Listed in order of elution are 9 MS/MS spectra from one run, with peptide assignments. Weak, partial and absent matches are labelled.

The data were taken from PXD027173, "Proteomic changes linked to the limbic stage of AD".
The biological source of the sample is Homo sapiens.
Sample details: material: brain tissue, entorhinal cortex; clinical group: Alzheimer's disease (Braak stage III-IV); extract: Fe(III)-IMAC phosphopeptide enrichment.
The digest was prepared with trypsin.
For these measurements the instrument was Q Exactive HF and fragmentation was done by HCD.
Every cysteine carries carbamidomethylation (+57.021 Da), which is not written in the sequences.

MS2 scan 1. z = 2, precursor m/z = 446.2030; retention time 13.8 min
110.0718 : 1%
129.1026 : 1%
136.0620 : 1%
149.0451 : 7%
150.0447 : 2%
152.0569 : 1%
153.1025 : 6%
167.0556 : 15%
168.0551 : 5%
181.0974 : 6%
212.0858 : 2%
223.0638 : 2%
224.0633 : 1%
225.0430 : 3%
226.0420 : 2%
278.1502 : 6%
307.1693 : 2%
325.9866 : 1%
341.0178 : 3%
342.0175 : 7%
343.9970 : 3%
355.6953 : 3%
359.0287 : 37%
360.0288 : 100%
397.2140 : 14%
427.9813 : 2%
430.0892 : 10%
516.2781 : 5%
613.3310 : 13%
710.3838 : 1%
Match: T[+79.9663]PPPSQGK
Conf.: 90%
Cleavages seen: 3 of 7 | Protein: Myelin basic protein (MBP, P02686) | Order not fixed by the main ion series: P4-K8
Peak labels:
110.0718 : 1% = ?
129.1026 : 1% = y1-H2O
136.0620 : 1% = ?
149.0451 : 7% = ?
150.0447 : 2% = ?
152.0569 : 1% = ?
153.1025 : 6% = ?
167.0556 : 15% = ?
168.0551 : 5% = ?
181.0974 : 6% = b2-H3PO4
212.0858 : 2% = ?
223.0638 : 2% = ?
224.0633 : 1% = ?
225.0430 : 3% = ?
226.0420 : 2% = ?
278.1502 : 6% = b3-H3PO4
307.1693 : 2% = y6^2+
325.9866 : 1% = ?
341.0178 : 3% = ?
342.0175 : 7% = ?
343.9970 : 3% = ?
355.6953 : 3% = y7^2+
359.0287 : 37% = ?
360.0288 : 100% = ?
397.2140 : 14% = precursor-H3PO4^2+
427.9813 : 2% = ?
430.0892 : 10% = ?
516.2781 : 5% = y5
613.3310 : 13% = y6
710.3838 : 1% = y7

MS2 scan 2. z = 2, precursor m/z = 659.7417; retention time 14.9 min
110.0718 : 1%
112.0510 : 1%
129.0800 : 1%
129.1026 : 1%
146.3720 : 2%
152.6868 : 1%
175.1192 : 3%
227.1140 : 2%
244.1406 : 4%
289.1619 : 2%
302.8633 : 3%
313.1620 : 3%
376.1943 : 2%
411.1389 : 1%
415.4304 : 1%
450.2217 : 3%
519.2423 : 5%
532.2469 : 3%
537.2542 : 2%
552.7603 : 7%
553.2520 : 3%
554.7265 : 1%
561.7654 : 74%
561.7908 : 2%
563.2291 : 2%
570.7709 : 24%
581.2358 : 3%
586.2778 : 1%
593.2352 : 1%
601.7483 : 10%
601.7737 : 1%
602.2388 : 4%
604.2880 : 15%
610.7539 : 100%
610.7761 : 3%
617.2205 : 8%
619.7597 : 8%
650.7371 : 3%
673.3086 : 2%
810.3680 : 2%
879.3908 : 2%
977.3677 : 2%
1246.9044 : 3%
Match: SRS[+79.9663]HS[+79.9663]PMSNR
Conf.: 99%
Cleavages seen: 6 of 9 | Protein: Transformer-2 protein homolog alpha (TRA2A, Q13595) | Order not fixed by the main ion series: S1-R2, H4-S5, P6-M7
Peak labels:
110.0718 : 1% = imm. H
112.0510 : 1% = ?
129.0800 : 1% = ?
129.1026 : 1% = ?
146.3720 : 2% = ?
152.6868 : 1% = ?
175.1192 : 3% = y1
227.1140 : 2% = b2-NH3
244.1406 : 4% = b2
289.1619 : 2% = y2
302.8633 : 3% = ?
313.1620 : 3% = b3-H3PO4
376.1943 : 2% = y3
411.1389 : 1% = b3
415.4304 : 1% = ?
450.2217 : 3% = b4-H3PO4
519.2423 : 5% = ?
532.2469 : 3% = ?
537.2542 : 2% = ?
552.7603 : 7% = ?
553.2520 : 3% = ?
554.7265 : 1% = ?
561.7654 : 74% = ?
561.7908 : 2% = ?
563.2291 : 2% = ?
570.7709 : 24% = ?
581.2358 : 3% = ?
586.2778 : 1% = y5-H2O
593.2352 : 1% = ?
601.7483 : 10% = ?
601.7737 : 1% = ?
602.2388 : 4% = ?
604.2880 : 15% = y5
610.7539 : 100% = precursor-H3PO4^2+
610.7761 : 3% = ?
617.2205 : 8% = b5-H3PO4
619.7597 : 8% = ?
650.7371 : 3% = precursor-H2O^2+
673.3086 : 2% = y6-H3PO4
810.3680 : 2% = y7-H3PO4
879.3908 : 2% = ?
977.3677 : 2% = y8-H3PO4
1246.9044 : 3% = ?

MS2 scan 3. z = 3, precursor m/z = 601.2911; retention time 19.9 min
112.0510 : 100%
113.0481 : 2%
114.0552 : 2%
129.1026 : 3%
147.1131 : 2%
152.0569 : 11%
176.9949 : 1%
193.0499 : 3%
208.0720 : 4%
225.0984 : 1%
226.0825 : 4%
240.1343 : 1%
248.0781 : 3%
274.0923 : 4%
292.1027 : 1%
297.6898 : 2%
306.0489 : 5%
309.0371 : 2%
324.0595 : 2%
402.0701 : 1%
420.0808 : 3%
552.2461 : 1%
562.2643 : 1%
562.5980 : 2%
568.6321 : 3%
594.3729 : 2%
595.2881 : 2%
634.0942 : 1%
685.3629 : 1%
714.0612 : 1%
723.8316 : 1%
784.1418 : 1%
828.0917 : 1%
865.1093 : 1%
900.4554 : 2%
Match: KTHSS[+79.9663]PALSQGHVTGSK
Conf.: 35%
Also possible: KTHS[+79.9663]SPALSQGHVTGSK (prob. 15%); KT[+79.9663]HSSPALSQGHVTGSK (prob. 10%)
Peak labels for the first candidate:
112.0510 : 100% = ?
113.0481 : 2% = ?
114.0552 : 2% = ?
129.1026 : 3% = y1-H2O
147.1131 : 2% = y1
152.0569 : 11% = ?
176.9949 : 1% = ?
193.0499 : 3% = ?
208.0720 : 4% = ?
225.0984 : 1% = ?
226.0825 : 4% = ?
240.1343 : 1% = ?
248.0781 : 3% = ?
274.0923 : 4% = ?
292.1027 : 1% = ?
297.6898 : 2% = ?
306.0489 : 5% = ?
309.0371 : 2% = ?
324.0595 : 2% = ?
402.0701 : 1% = ?
420.0808 : 3% = ?
552.2461 : 1% = ?
562.2643 : 1% = ?
562.5980 : 2% = ?
568.6321 : 3% = precursor-H3PO4^3+
594.3729 : 2% = ?
595.2881 : 2% = precursor-H2O^3+
634.0942 : 1% = ?
685.3629 : 1% = y7
714.0612 : 1% = ?
723.8316 : 1% = ?
784.1418 : 1% = ?
828.0917 : 1% = ?
865.1093 : 1% = ?
900.4554 : 2% = y9

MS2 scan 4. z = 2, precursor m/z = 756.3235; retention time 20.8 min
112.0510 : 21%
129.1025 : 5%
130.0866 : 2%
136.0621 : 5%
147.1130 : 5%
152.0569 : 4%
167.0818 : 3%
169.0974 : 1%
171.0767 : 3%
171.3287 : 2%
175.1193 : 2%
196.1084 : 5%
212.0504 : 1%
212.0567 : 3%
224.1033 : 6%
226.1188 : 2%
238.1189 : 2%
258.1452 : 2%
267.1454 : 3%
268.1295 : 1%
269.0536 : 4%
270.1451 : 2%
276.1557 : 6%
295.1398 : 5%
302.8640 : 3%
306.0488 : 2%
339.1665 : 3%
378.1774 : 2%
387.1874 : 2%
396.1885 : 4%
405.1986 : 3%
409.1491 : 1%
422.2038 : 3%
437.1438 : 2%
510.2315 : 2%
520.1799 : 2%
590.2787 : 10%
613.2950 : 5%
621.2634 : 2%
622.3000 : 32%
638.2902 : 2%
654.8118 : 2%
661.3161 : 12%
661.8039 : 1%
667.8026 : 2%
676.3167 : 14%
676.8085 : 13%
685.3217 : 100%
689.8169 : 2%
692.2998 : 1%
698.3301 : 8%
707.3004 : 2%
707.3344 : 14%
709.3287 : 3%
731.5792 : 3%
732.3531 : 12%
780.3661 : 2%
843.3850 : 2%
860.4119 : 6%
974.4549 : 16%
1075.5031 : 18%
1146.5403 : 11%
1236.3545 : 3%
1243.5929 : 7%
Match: TS[+79.9663]PATNQAAGQEEK
Conf.: 90%
Also possible: T[+79.9663]SPATNQAAGQEEK (prob. 5%)
Cleavages seen: 11 of 13 | Protein: Purkinje cell protein 4-like protein 1 (PCP4L1, A6NKN8) | Order not fixed by the main ion series: T1-S2, G10-Q11
Peak labels for the first candidate:
112.0510 : 21% = ?
129.1025 : 5% = y1-H2O
130.0866 : 2% = y1-NH3
136.0621 : 5% = ?
147.1130 : 5% = y1
152.0569 : 4% = ?
167.0818 : 3% = ?
169.0974 : 1% = internal PA
171.0767 : 3% = b2-H3PO4
171.3287 : 2% = ?
175.1193 : 2% = ?
196.1084 : 5% = ?
212.0504 : 1% = ?
212.0567 : 3% = ?
224.1033 : 6% = ?
226.1188 : 2% = ?
238.1189 : 2% = ?
258.1452 : 2% = y2-H2O
267.1454 : 3% = ?
268.1295 : 1% = b3-H3PO4
269.0536 : 4% = b2
270.1451 : 2% = internal PAT
276.1557 : 6% = y2
295.1398 : 5% = ?
302.8640 : 3% = ?
306.0488 : 2% = ?
339.1665 : 3% = b4-H3PO4
378.1774 : 2% = ?
387.1874 : 2% = y3-H2O
396.1885 : 4% = ?
405.1986 : 3% = y3
409.1491 : 1% = a4
422.2038 : 3% = ?
437.1438 : 2% = b4
510.2315 : 2% = ?
520.1799 : 2% = b5-H2O
590.2787 : 10% = y5
613.2950 : 5% = y12-H2O^2+
621.2634 : 2% = ?
622.3000 : 32% = y12^2+
638.2902 : 2% = ?
654.8118 : 2% = ?
661.3161 : 12% = y6
661.8039 : 1% = ?
667.8026 : 2% = ?
676.3167 : 14% = ?
676.8085 : 13% = ?
685.3217 : 100% = ?
689.8169 : 2% = ?
692.2998 : 1% = ?
698.3301 : 8% = ?
707.3004 : 2% = ?
707.3344 : 14% = precursor-H3PO4^2+
709.3287 : 3% = ?
731.5792 : 3% = ?
732.3531 : 12% = y7
780.3661 : 2% = ?
843.3850 : 2% = y8-NH3
860.4119 : 6% = y8
974.4549 : 16% = y9
1075.5031 : 18% = y10
1146.5403 : 11% = y11
1236.3545 : 3% = ?
1243.5929 : 7% = y12

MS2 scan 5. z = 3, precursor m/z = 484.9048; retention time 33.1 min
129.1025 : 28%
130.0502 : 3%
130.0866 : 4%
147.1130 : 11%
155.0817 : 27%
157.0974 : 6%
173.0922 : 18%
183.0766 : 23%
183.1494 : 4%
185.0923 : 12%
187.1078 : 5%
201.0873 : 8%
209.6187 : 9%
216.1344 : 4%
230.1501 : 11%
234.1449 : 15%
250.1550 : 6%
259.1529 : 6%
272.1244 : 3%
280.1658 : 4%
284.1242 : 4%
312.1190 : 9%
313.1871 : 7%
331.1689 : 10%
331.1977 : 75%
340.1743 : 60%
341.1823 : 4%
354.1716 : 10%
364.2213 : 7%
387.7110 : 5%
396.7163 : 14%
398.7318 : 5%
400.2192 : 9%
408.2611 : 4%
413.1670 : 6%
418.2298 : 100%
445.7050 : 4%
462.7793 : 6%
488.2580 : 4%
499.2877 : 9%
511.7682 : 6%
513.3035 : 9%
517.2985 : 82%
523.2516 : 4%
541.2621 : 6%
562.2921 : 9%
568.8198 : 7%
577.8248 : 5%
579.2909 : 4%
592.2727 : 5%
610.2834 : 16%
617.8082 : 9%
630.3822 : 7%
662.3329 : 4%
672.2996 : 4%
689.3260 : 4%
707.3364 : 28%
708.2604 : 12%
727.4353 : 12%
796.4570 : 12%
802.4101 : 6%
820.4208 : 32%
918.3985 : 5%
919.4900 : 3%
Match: EAETKS[+79.9663]PLVSPSK
Conf.: 99%
Cleavages seen: 11 of 12 | Protein: Beta-adducin (ADD2, P35612) | Order not fixed by the main ion series: K5-S6
Peak labels:
129.1025 : 28% = y1-H2O
130.0502 : 3% = ?
130.0866 : 4% = y1-NH3
147.1130 : 11% = y1
155.0817 : 27% = ?
157.0974 : 6% = y3-H2O^2+
173.0922 : 18% = a2
183.0766 : 23% = b2-H2O
183.1494 : 4% = ?
185.0923 : 12% = internal SP
187.1078 : 5% = internal VS
201.0873 : 8% = b2
209.6187 : 9% = y4^2+
216.1344 : 4% = y2-H2O
230.1501 : 11% = internal TK
234.1449 : 15% = y2
250.1550 : 6% = ?
259.1529 : 6% = y5^2+
272.1244 : 3% = internal SPS
280.1658 : 4% = ?
284.1242 : 4% = ?
312.1190 : 9% = b3-H2O
313.1871 : 7% = y3-H2O
331.1689 : 10% = ?
331.1977 : 75% = y3
340.1743 : 60% = ?
341.1823 : 4% = ?
354.1716 : 10% = ?
364.2213 : 7% = y7^2+
387.7110 : 5% = ?
396.7163 : 14% = ?
398.7318 : 5% = y8-H3PO4^2+
400.2192 : 9% = y4-H2O
408.2611 : 4% = ?
413.1670 : 6% = b4-H2O
418.2298 : 100% = y4
445.7050 : 4% = ?
462.7793 : 6% = y9-H3PO4^2+
488.2580 : 4% = ?
499.2877 : 9% = y5-H2O
511.7682 : 6% = y9^2+
513.3035 : 9% = y10-H3PO4^2+
517.2985 : 82% = y5
523.2516 : 4% = ?
541.2621 : 6% = b5-H2O
562.2921 : 9% = y10^2+
568.8198 : 7% = ?
577.8248 : 5% = y11-H3PO4^2+
579.2909 : 4% = ?
592.2727 : 5% = ?
610.2834 : 16% = b11^2+
617.8082 : 9% = y11-H2O^2+
630.3822 : 7% = y6
662.3329 : 4% = y12^2+
672.2996 : 4% = ?
689.3260 : 4% = ?
707.3364 : 28% = ?
708.2604 : 12% = b6-H2O
727.4353 : 12% = y7
796.4570 : 12% = y8-H3PO4
802.4101 : 6% = ?
820.4208 : 32% = ?
918.3985 : 5% = b8-H2O
919.4900 : 3% = ?

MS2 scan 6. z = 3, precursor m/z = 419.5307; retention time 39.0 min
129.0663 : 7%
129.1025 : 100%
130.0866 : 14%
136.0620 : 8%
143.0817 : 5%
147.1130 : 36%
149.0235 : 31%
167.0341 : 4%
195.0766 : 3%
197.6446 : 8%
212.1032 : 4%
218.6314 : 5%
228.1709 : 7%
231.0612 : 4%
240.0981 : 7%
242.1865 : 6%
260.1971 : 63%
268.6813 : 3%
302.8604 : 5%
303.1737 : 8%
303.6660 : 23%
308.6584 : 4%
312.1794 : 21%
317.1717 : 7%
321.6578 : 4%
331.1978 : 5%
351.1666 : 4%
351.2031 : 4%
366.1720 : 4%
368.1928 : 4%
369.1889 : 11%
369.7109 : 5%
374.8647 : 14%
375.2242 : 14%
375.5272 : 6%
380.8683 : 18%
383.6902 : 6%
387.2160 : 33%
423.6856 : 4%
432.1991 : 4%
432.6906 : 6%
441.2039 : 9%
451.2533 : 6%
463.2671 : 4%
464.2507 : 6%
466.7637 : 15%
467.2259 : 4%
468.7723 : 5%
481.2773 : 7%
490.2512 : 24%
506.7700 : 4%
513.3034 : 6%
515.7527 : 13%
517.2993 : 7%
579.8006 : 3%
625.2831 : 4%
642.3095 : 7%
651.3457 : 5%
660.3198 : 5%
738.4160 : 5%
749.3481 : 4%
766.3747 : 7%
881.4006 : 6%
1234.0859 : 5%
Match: EQKLS[+79.9663]TDDLK
Conf.: 85%
Also possible: EQKLST[+79.9663]DDLK (prob. 15%)
Cleavages seen: 4 of 9 | Protein: Sodium channel regulatory subunit beta-2 (SCN2B, O60939) | Order not fixed by the main ion series: E1-T6
Peak labels for the first candidate:
129.0663 : 7% = ?
129.1025 : 100% = y1-H2O
130.0866 : 14% = y1-NH3
136.0620 : 8% = ?
143.0817 : 5% = ?
147.1130 : 36% = y1
149.0235 : 31% = ?
167.0341 : 4% = ?
195.0766 : 3% = ?
197.6446 : 8% = ?
212.1032 : 4% = ?
218.6314 : 5% = ?
228.1709 : 7% = ?
231.0612 : 4% = ?
240.0981 : 7% = b2-H2O
242.1865 : 6% = y2-H2O
260.1971 : 63% = y2
268.6813 : 3% = ?
302.8604 : 5% = ?
303.1737 : 8% = ?
303.6660 : 23% = ?
308.6584 : 4% = ?
312.1794 : 21% = ?
317.1717 : 7% = ?
321.6578 : 4% = ?
331.1978 : 5% = ?
351.1666 : 4% = ?
351.2031 : 4% = ?
366.1720 : 4% = ?
368.1928 : 4% = b3-H2O
369.1889 : 11% = ?
369.7109 : 5% = ?
374.8647 : 14% = ?
375.2242 : 14% = y3
375.5272 : 6% = ?
380.8683 : 18% = ?
383.6902 : 6% = ?
387.2160 : 33% = ?
423.6856 : 4% = ?
432.1991 : 4% = ?
432.6906 : 6% = ?
441.2039 : 9% = ?
451.2533 : 6% = y8-H3PO4^2+
463.2671 : 4% = ?
464.2507 : 6% = ?
466.7637 : 15% = ?
467.2259 : 4% = ?
468.7723 : 5% = ?
481.2773 : 7% = b4-H2O
490.2512 : 24% = y4
506.7700 : 4% = ?
513.3034 : 6% = ?
515.7527 : 13% = ?
517.2993 : 7% = ?
579.8006 : 3% = ?
625.2831 : 4% = ?
642.3095 : 7% = ?
651.3457 : 5% = ?
660.3198 : 5% = y6-H3PO4
738.4160 : 5% = ?
749.3481 : 4% = ?
766.3747 : 7% = ?
881.4006 : 6% = ?
1234.0859 : 5% = ?

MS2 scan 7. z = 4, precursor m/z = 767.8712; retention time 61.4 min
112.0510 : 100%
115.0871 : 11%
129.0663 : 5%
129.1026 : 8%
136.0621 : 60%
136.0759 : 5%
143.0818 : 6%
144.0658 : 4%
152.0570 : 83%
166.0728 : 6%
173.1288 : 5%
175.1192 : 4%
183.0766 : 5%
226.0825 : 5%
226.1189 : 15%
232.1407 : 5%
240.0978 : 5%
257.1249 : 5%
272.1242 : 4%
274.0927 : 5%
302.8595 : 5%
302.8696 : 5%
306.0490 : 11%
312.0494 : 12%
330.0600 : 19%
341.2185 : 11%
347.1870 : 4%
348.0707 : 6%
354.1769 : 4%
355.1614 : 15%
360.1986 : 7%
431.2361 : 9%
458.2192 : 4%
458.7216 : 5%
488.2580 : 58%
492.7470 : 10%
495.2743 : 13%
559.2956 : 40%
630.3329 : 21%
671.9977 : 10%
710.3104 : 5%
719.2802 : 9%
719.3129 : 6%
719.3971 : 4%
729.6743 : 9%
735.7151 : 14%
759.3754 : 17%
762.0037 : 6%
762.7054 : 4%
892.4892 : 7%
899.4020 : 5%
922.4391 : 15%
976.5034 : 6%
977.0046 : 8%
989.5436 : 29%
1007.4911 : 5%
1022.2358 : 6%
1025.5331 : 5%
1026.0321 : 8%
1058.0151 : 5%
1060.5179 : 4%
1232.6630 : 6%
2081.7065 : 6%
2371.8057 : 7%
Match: GSGVAQS[+79.9663]PQQPPPQQQQQQPPQQPTPPK
Conf.: 55%
Peak labels:
112.0510 : 100% = ?
115.0871 : 11% = ?
129.0663 : 5% = ?
129.1026 : 8% = y1-H2O
136.0621 : 60% = ?
136.0759 : 5% = ?
143.0818 : 6% = ?
144.0658 : 4% = ?
152.0570 : 83% = ?
166.0728 : 6% = ?
173.1288 : 5% = ?
175.1192 : 4% = ?
183.0766 : 5% = ?
226.0825 : 5% = ?
226.1189 : 15% = ?
232.1407 : 5% = ?
240.0978 : 5% = ?
257.1249 : 5% = ?
272.1242 : 4% = ?
274.0927 : 5% = ?
302.8595 : 5% = ?
302.8696 : 5% = ?
306.0490 : 11% = ?
312.0494 : 12% = ?
330.0600 : 19% = ?
341.2185 : 11% = y3
347.1870 : 4% = ?
348.0707 : 6% = ?
354.1769 : 4% = b5-H2O
355.1614 : 15% = ?
360.1986 : 7% = ?
431.2361 : 9% = ?
458.2192 : 4% = ?
458.7216 : 5% = ?
488.2580 : 58% = ?
492.7470 : 10% = ?
495.2743 : 13% = y9^2+
559.2956 : 40% = ?
630.3329 : 21% = ?
671.9977 : 10% = ?
710.3104 : 5% = ?
719.2802 : 9% = ?
719.3129 : 6% = ?
719.3971 : 4% = ?
729.6743 : 9% = ?
735.7151 : 14% = ?
759.3754 : 17% = ?
762.0037 : 6% = ?
762.7054 : 4% = ?
892.4892 : 7% = y8
899.4020 : 5% = ?
922.4391 : 15% = b10-H3PO4
976.5034 : 6% = y17^2+
977.0046 : 8% = y17^2+ M+1
989.5436 : 29% = y9
1007.4911 : 5% = ?
1022.2358 : 6% = ?
1025.5331 : 5% = ?
1026.0321 : 8% = ?
1058.0151 : 5% = ?
1060.5179 : 4% = ?
1232.6630 : 6% = ?
2081.7065 : 6% = ?
2371.8057 : 7% = ?

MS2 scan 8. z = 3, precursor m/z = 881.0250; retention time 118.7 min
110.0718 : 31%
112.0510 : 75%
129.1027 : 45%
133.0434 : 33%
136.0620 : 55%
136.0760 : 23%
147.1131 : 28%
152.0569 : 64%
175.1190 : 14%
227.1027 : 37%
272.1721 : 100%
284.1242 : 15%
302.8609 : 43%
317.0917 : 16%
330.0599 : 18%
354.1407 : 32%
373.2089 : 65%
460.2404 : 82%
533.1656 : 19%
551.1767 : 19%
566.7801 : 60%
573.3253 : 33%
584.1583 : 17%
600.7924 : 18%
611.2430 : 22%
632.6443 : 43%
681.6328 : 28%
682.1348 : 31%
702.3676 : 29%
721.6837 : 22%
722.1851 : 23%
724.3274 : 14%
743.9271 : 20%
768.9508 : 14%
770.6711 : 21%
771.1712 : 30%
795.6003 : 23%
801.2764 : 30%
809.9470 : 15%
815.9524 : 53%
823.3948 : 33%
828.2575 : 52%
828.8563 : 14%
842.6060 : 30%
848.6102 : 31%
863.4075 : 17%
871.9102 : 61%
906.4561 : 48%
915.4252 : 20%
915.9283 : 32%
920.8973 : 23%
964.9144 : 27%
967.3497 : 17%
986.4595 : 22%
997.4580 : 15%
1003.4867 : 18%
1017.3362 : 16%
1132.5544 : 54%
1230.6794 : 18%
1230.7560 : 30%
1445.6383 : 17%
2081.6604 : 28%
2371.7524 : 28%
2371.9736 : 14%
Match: SSCSEYSPSIES[+79.9663]DPEGFEISPEK
Conf.: 98%
Cleavages seen: 10 of 22 | Protein: Protein piccolo (PCLO, Q9Y6V0) | Order not fixed by the main ion series: S1-E5, Y6-S7, P8-S9, I10-D13, P14-E15, G16-F17, P21-E22
Peak labels:
110.0718 : 31% = ?
112.0510 : 75% = ?
129.1027 : 45% = y1-H2O
133.0434 : 33% = imm. C(cam)
136.0620 : 55% = ?
136.0760 : 23% = imm. Y
147.1131 : 28% = y1
152.0569 : 64% = ?
175.1190 : 14% = ?
227.1027 : 37% = ?
272.1721 : 100% = ?
284.1242 : 15% = internal PEG
302.8609 : 43% = ?
317.0917 : 16% = b3-H2O
330.0599 : 18% = ?
354.1407 : 32% = ?
373.2089 : 65% = y3
460.2404 : 82% = y4
533.1656 : 19% = b5-H2O
551.1767 : 19% = b5
566.7801 : 60% = y10^2+
573.3253 : 33% = y5
584.1583 : 17% = ?
600.7924 : 18% = ?
611.2430 : 22% = ?
632.6443 : 43% = ?
681.6328 : 28% = ?
682.1348 : 31% = ?
702.3676 : 29% = y6
721.6837 : 22% = ?
722.1851 : 23% = ?
724.3274 : 14% = ?
743.9271 : 20% = ?
768.9508 : 14% = ?
770.6711 : 21% = ?
771.1712 : 30% = ?
795.6003 : 23% = ?
801.2764 : 30% = b7
809.9470 : 15% = ?
815.9524 : 53% = ?
823.3948 : 33% = ?
828.2575 : 52% = ?
828.8563 : 14% = y14^2+
842.6060 : 30% = ?
848.6102 : 31% = ?
863.4075 : 17% = ?
871.9102 : 61% = y16-H3PO4^2+
906.4561 : 48% = y8
915.4252 : 20% = y17-H3PO4^2+
915.9283 : 32% = y17-H3PO4^2+ M+1
920.8973 : 23% = y16^2+
964.9144 : 27% = ?
967.3497 : 17% = b9-H2O
986.4595 : 22% = ?
997.4580 : 15% = ?
1003.4867 : 18% = ?
1017.3362 : 16% = ?
1132.5544 : 54% = y10
1230.6794 : 18% = ?
1230.7560 : 30% = ?
1445.6383 : 17% = y13-H3PO4
2081.6604 : 28% = ?
2371.7524 : 28% = ?
2371.9736 : 14% = ?

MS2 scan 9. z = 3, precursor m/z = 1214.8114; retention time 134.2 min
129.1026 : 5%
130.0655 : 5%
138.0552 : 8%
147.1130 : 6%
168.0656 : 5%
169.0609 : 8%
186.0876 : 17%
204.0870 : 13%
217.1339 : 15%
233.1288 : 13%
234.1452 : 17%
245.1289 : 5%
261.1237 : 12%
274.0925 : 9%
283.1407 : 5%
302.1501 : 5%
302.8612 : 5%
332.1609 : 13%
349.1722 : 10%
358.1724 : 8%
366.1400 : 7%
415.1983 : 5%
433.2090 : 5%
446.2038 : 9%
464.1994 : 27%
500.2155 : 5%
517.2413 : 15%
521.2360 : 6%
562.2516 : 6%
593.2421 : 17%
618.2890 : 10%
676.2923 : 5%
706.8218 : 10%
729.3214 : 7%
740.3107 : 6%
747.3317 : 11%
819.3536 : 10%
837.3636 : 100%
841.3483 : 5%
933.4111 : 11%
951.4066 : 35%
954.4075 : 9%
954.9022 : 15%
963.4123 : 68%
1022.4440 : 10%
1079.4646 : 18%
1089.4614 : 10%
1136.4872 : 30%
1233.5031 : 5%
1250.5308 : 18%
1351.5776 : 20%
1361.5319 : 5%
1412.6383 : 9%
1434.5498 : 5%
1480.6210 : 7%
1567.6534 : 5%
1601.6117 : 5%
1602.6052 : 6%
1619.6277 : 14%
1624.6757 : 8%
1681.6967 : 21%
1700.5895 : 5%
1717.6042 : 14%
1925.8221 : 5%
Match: GQPYATEWS[+79.9663]DDESGNPFGGSETNGGANPFEDDSK
Conf.: 65%
Also possible: GQPYATEWSDDES[+79.9663]GNPFGGSETNGGANPFEDDSK (prob. 35%)
Protein: Protein kinase C and casein kinase substrate in neurons protein 1 (PACSIN1, Q9BY11)
Peak labels for the first candidate:
129.1026 : 5% = y1-H2O
130.0655 : 5% = ?
138.0552 : 8% = ?
147.1130 : 6% = y1
168.0656 : 5% = ?
169.0609 : 8% = b2-NH3
186.0876 : 17% = b2
204.0870 : 13% = ?
217.1339 : 15% = internal PF-CO
233.1288 : 13% = internal PY-CO
234.1452 : 17% = y2
245.1289 : 5% = internal PF
261.1237 : 12% = internal PY
274.0925 : 9% = ?
283.1407 : 5% = b3
302.1501 : 5% = internal PFG
302.8612 : 5% = ?
332.1609 : 13% = internal PYA
349.1722 : 10% = y3
358.1724 : 8% = ?
366.1400 : 7% = ?
415.1983 : 5% = ?
433.2090 : 5% = internal PYAT
446.2038 : 9% = b4
464.1994 : 27% = y4
500.2155 : 5% = b5-NH3
517.2413 : 15% = b5
521.2360 : 6% = ?
562.2516 : 6% = internal PYATE
593.2421 : 17% = y5
618.2890 : 10% = b6
676.2923 : 5% = y13^2+
706.8218 : 10% = ?
729.3214 : 7% = b7-H2O
740.3107 : 6% = y6
747.3317 : 11% = b7
819.3536 : 10% = y7-H2O
837.3636 : 100% = y7
841.3483 : 5% = y17^2+
933.4111 : 11% = b8
951.4066 : 35% = y8
954.4075 : 9% = y19-H2O^2+
954.9022 : 15% = y19-NH3^2+
963.4123 : 68% = y19^2+
1022.4440 : 10% = y9
1079.4646 : 18% = y10
1089.4614 : 10% = ?
1136.4872 : 30% = y11
1233.5031 : 5% = y12-NH3
1250.5308 : 18% = y12
1351.5776 : 20% = y13
1361.5319 : 5% = b12-H3PO4
1412.6383 : 9% = ?
1434.5498 : 5% = ?
1480.6210 : 7% = y14
1567.6534 : 5% = y15
1601.6117 : 5% = ?
1602.6052 : 6% = ?
1619.6277 : 14% = b15-H3PO4
1624.6757 : 8% = y16
1681.6967 : 21% = y17
1700.5895 : 5% = b15-NH3
1717.6042 : 14% = b15
1925.8221 : 5% = y19